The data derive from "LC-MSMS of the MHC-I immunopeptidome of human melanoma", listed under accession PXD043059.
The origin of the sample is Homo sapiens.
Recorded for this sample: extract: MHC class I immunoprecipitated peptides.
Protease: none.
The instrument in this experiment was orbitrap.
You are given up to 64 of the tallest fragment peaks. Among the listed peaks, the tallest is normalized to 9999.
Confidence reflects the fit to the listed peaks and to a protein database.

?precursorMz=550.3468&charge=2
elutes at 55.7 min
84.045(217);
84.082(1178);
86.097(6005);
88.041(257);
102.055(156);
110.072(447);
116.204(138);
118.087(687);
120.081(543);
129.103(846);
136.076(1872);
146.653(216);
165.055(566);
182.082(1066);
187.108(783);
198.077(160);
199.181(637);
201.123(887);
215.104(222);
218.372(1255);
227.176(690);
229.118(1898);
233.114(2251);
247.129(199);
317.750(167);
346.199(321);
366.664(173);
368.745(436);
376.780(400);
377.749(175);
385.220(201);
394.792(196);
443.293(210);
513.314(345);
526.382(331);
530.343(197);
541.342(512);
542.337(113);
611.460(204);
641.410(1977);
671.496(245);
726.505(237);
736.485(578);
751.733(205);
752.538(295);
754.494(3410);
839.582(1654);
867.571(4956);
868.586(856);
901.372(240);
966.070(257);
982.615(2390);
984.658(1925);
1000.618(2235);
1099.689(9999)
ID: DLRKKILDV - confident, 99%
Molecular formula: C49H90N14O14 | Explained intensity: 75% | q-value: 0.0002 | Taxon: Homo sapiens | Order taken from the database: none
Peak identities:
y1	118.087
y2	233.114
y3	346.199
y8	984.658
b2	229.118
b3	385.220
b4	513.314
b5	641.410
b6	754.494
b6++	377.749
b7	867.571
b8	982.615
y2-H2O	215.104
b6-H2O	736.485
b6-H2O++	368.745
a1	88.041
a2	201.123
a7	839.582
parent-H2O++	541.342
parent	1099.689
internal IL-CO	199.181
internal IL	227.176
internal LRKK	526.382
immonium K-NH3	84.082
immonium L/I	86.097